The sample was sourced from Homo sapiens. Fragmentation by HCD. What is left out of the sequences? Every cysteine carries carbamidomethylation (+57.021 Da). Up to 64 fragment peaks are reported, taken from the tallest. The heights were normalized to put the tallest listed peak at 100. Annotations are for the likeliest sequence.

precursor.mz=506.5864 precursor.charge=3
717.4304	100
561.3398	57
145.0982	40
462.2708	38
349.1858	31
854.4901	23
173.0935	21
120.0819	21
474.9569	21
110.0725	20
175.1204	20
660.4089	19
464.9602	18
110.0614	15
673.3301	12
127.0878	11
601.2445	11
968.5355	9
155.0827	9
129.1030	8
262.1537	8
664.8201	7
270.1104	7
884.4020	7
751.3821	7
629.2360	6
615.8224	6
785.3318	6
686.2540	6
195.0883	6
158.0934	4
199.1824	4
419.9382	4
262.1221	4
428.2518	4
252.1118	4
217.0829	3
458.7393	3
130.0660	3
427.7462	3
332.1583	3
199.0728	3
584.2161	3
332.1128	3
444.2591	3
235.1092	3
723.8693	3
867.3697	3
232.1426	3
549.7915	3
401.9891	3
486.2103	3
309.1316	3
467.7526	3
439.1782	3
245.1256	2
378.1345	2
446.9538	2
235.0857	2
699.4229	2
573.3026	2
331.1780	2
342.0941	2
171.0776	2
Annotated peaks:
- y1+, 175.1204
- y2+, 262.1537
- y3+, 349.1858
- y4+, 462.2708
- y5+, 561.3398
- y6+, 660.4089
- y7+, 717.4304
- y8+, 854.4901
- y8++, 427.7462
- y9+, 968.5355
- y11++, 615.8224
- y12++, 673.3301
- b2+, 173.0935
- y1-NH3+, 158.0934
- y2-NH3+, 245.1256
- y3-H2O+, 331.1780
- y3-NH3+, 332.1583
- y4-H2O+, 444.2591
- y7-H2O+, 699.4229
- y10-NH3++, 549.7915
- y12-NH3++, 664.8201
- b2-H2O+, 155.0827
- b3-H2O+, 270.1104
- a2+, 145.0982
- int HG, 195.0883
- int TD-H2O, 199.0728
- int TD, 217.0829
- int NH, 252.1118
- int FN, 262.1221
- int NHG, 309.1316
- int TDD, 332.1128
- int DDF, 378.1345
- H immonium, 110.0725
- F immonium, 120.0819
- y8++ 13C, 428.2518
Likeliest peptide: ATDDFNHGVVLSSR
ID confidence: near certain, 99%
Bond coverage: 11 of 13
Organism: Homo sapiens
Observed mass: 1516.737 Da